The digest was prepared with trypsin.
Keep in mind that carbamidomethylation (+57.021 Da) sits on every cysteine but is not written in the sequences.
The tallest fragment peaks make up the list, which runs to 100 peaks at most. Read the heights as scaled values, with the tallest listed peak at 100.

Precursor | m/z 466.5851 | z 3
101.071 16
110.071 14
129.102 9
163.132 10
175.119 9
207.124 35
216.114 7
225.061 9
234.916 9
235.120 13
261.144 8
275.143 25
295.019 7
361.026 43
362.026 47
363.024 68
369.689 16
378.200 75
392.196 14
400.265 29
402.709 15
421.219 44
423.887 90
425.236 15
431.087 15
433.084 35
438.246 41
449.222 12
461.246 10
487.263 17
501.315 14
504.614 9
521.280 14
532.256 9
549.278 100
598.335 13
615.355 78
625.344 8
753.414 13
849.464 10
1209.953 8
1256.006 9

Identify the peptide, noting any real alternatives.
RTYQPHNTPRK
Estimated probability: 99%
Alternatives: none

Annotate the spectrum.
549.28 is b4, 615.36 is y5, 421.22 is b3, 400.27 is y3, 275.14 is b4++, 101.07 is Q immonium, 425.24 is y7++, 110.07 is H immonium, 392.20 is b6++, 501.32 is y4, 521.28 is a4, 598.34 is y5-NH3, 449.22 is b7++, 849.46 is y7, 129.10 is y1-H2O, 532.26 is b4-NH3

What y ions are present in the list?
y3, y4, y5 and y7.

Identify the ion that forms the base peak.
The ion observed at m/z 549.278 is b4. It represents the first 4 residues (RTYQ), charge 1+.